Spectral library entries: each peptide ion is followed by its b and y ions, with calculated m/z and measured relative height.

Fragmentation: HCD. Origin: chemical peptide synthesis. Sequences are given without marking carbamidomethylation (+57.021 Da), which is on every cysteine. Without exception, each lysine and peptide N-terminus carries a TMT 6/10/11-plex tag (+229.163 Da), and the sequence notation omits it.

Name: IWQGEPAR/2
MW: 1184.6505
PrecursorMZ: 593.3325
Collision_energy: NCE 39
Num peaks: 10
175.1190 749 y1+
246.1561 30 y2+
343.2088 999 y3+
343.2543 759 b1+
472.2514 40 y4+
529.2729 130 y5+
657.3922 170 b3+
714.4136 340 b4+
940.5090 60 b6+
1011.5461 120 b7+

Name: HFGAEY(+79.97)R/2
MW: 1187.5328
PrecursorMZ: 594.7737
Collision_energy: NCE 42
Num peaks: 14
175.1190 619 y1+
321.6817 130 b4++
367.2291 859 b1+
386.2030 130 b5++
418.1486 999 y2+
507.7178 30 b6++
514.2975 210 b2+
547.1912 50 y3+
571.3190 290 b3+
618.2283 90 y4+
642.3561 320 b4+
675.2498 410 y5+
771.3987 330 b5+
822.3182 689 y6+

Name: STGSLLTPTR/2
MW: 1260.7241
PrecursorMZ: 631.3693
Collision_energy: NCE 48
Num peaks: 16
175.1190 999 y1+
276.1666 60 y2+
317.2022 290 b1+
373.2194 350 y3+
418.2499 120 b2+
474.2671 100 y4+
475.2714 270 b3+
562.3034 979 b4+
587.3511 40 y5+
675.3875 490 b5+
700.4352 20 y6+
787.4672 20 y7+
788.4716 140 b6+
844.4887 30 y8+
889.5192 20 b7+
945.5364 30 y9+

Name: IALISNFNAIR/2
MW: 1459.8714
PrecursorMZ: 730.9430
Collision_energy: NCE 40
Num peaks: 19
175.1190 999 y1+
288.2030 120 y2+
343.2543 889 b1+
359.2401 140 y3+
414.2914 899 b2+
473.2831 80 y4+
527.3754 729 b3+
620.3515 70 y5+
640.4595 350 b4+
727.4915 160 b5+
734.3944 60 y6+
821.4265 170 y7+
841.5345 210 b6+
934.5105 160 y8+
988.6029 60 b7+
1047.5946 130 y9+
1102.6458 60 b8+
1118.6317 330 y10+
1173.6830 20 b9+

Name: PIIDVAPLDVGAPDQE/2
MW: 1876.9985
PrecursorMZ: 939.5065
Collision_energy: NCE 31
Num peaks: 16
276.1190 150 y2+
391.1460 70 y3+
488.1987 999 y4+
553.3911 50 b3+
559.2358 80 y5+
616.2573 40 y6+
668.4180 210 b4+
715.3257 20 y7+
767.4865 190 b5+
838.5236 480 b6+
1040.4895 30 y10+
1048.6604 40 b8+
1163.6874 130 b9+
1262.7557 80 b10+
1319.7772 60 b11+
1390.8143 150 b12+

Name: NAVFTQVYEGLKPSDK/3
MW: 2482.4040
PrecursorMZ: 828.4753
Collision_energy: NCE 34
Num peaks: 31
344.2131 250 b1+
376.2757 609 y1+
415.2502 320 b2+
491.3027 40 y2+
514.3187 430 b3+
516.8263 190 y5++
573.3683 60 y6++
578.3347 40 y3+
601.8791 440 y7++
661.3871 230 b4+
666.4004 140 y8++
675.3875 999 y4+
747.9321 120 y9++
762.4348 130 b5+
797.4662 110 y10++
861.4955 90 y11++
890.4933 240 b6+
905.0192 589 b12++
912.0194 130 y12++
985.5536 200 y13++
989.5618 190 b7+
1032.6454 130 y5+
1035.0878 90 y14++
1054.5751 240 b15++
1070.6063 90 y15++
1152.6251 70 b8+
1202.7509 90 y7+
1281.6677 130 b9+
1331.7935 40 y8+
1338.6891 30 b10+
1494.8568 40 y9+

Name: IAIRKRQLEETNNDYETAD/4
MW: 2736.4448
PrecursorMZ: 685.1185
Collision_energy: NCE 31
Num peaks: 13
134.0448 80 y1+
205.0819 150 y2+
306.1296 50 y3+
523.0118 20 b9+++
566.0260 20 b10+++
637.7228 40 b12+++
675.7372 80 b13+++
714.0795 999 b14+++
768.4339 230 b15+++
811.4481 440 b16+++
845.1307 60 b17+++
1070.6156 40 b14++
1216.6686 10 b16++